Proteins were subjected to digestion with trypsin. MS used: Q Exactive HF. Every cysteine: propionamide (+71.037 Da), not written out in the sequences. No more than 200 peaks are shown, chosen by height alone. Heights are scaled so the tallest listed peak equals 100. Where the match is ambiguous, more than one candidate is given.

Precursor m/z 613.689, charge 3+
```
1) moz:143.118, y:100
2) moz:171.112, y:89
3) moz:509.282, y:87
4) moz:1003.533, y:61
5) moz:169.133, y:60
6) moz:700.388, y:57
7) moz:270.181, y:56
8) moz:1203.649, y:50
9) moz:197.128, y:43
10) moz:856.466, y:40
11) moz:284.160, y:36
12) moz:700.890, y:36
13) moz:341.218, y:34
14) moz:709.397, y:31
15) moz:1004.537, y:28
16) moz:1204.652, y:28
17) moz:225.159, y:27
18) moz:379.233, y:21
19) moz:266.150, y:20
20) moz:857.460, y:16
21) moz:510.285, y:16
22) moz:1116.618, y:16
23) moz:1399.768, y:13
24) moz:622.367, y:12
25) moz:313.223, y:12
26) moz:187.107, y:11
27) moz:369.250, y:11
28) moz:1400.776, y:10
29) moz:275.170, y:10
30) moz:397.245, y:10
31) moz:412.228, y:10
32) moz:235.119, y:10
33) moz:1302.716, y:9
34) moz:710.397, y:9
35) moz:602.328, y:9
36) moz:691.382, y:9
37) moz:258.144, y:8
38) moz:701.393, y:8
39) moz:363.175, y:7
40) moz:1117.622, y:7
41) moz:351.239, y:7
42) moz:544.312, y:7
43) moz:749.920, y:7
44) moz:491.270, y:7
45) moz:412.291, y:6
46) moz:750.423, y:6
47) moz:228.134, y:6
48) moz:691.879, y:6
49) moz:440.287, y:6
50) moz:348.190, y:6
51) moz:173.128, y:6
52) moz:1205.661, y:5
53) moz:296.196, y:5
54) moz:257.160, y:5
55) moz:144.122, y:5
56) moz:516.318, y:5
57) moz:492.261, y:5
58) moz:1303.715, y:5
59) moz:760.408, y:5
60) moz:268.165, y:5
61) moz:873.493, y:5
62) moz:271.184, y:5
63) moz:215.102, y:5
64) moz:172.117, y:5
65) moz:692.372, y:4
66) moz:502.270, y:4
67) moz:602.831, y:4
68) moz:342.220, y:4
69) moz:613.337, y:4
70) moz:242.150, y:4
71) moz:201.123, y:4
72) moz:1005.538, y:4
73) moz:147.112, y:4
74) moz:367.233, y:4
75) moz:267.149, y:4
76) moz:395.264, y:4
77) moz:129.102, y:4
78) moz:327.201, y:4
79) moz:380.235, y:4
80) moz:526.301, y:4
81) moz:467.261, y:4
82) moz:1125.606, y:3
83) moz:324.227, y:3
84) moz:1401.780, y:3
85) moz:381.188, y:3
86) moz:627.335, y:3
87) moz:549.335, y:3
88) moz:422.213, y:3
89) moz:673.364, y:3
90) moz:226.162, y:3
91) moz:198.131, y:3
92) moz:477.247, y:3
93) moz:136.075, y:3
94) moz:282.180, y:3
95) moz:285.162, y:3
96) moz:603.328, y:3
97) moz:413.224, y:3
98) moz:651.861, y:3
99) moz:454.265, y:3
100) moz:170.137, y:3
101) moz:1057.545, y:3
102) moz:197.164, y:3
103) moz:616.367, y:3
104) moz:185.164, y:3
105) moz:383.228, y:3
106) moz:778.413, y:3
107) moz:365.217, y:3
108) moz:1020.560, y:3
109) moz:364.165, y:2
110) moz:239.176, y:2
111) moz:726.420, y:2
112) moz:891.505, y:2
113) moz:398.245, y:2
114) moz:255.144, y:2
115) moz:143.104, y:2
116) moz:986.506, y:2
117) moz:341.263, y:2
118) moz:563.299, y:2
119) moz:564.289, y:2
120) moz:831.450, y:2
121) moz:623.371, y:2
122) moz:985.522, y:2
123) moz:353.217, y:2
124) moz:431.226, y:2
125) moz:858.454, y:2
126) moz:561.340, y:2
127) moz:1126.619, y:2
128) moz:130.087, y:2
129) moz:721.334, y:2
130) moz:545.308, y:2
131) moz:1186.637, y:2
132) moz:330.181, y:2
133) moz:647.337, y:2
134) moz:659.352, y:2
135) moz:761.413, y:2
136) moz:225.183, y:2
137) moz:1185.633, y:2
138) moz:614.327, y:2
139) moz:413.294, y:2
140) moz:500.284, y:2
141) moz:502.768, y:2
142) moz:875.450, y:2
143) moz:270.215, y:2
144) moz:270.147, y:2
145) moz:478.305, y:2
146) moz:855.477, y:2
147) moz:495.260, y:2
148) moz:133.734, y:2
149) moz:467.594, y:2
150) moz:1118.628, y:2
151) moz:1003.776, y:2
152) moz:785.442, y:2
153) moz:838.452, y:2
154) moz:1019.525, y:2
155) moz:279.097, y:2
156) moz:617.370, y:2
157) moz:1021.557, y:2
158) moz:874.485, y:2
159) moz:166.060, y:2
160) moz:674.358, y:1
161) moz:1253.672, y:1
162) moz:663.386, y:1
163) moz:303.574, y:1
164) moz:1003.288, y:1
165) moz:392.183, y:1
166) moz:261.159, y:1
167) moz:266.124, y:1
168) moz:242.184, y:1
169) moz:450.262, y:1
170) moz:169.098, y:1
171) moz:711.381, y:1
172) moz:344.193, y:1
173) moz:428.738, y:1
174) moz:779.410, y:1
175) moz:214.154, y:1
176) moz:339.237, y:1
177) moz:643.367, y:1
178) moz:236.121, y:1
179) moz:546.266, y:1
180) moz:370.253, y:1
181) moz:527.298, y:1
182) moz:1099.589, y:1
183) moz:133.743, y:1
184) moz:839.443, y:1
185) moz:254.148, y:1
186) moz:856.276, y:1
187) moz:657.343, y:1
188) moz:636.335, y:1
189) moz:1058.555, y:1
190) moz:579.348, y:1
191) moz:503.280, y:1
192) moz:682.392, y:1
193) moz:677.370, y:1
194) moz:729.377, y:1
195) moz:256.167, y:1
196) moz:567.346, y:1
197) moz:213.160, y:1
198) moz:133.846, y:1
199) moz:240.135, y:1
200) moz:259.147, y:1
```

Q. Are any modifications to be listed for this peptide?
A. None.

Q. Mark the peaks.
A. 143.118: a2 | 171.112: b2 | 509.282: y4 | 1003.533: y8 | 169.133: int(VP-CO) | 700.388: y12^2 | 270.181: b3 | 1203.649: y10 | 197.128: int(VP) | 856.466: y7 | 284.160: int(PVS) | 700.890: y12^2 isotope | 341.218: b4 | 709.397: y6 | 1004.537: y8 isotope | 1204.652: y10 isotope | 266.150: int(PVS-H2O) | 510.285: y4 isotope | 1116.618: y9 | 1399.768: y12 | 622.367: y5 | 313.223: a4 | 187.107: int(VS) | 1400.776: y12 isotope | 275.170: y2 | 397.245: int(PVSI) | 412.228: y3 | 235.119: int(PH) | 1302.716: y11 | 710.397: y6 isotope | 602.328: y10^2 | 691.382: y6-H2O | 258.144: y2-NH3 | 701.393: y12^2 2nd isotope | 363.175: int(PHQ) | 1117.622: y9 isotope | 544.312: int(PVSIF) | 749.920: y13^2 | 491.270: y4-H2O | 412.291: a5 | 750.423: y13^2 isotope | 440.287: b5 | 348.190: int(SIF) | 173.128: int(SI-CO) | 1205.661: y10 2nd isotope | 296.196: int(VPV) | 257.160: y2-H2O | 144.122: a2 isotope | 1303.715: y11 isotope | 268.165: int(AVP) | 271.184: b3 isotope | 172.117: b2 isotope | 692.372: y6-NH3 | 502.270: y8^2 | 602.831: y10^2 isotope | 342.220: b4 isotope | 201.123: int(SI) | 1005.538: y8 2nd isotope | 147.112: y1 | 367.233: int(VAVP) | 129.102: y1-H2O | 1401.780: y12 2nd isotope | 198.131: int(VP) isotope | 285.162: int(PVS) isotope | 603.328: y10^2 2nd isotope | 651.861: y11^2 | 170.137: int(VP-CO) isotope | 185.164: int(LV-CO) | 383.228: int(VPVS) | 398.245: int(PVSI) isotope | 255.144: y4^2 | 986.506: y8-NH3 | 623.371: y5 isotope | 985.522: y8-H2O | 130.087: y1-NH3 | 1186.637: y10-H2O isotope | 330.181: int(SIF-H2O) | 1185.633: y10-H2O | 413.294: a5 isotope | 502.768: y8^2 isotope | 495.260: int(SIFF) | 1118.628: y9 2nd isotope | 785.442: y14^2 | 838.452: y7-H2O | 261.159: int(IF) | 266.124: int(HQ) | 242.184: a3 | 169.098: int(VS-H2O) | 428.738: y7^2 | 236.121: int(PH) isotope | 1099.589: y9-NH3 | 839.443: y7-NH3 | 213.160: int(LV) | 259.147: y2-NH3 isotope

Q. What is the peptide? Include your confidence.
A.
1. GLVAVPVSIFFSLPHQK: confident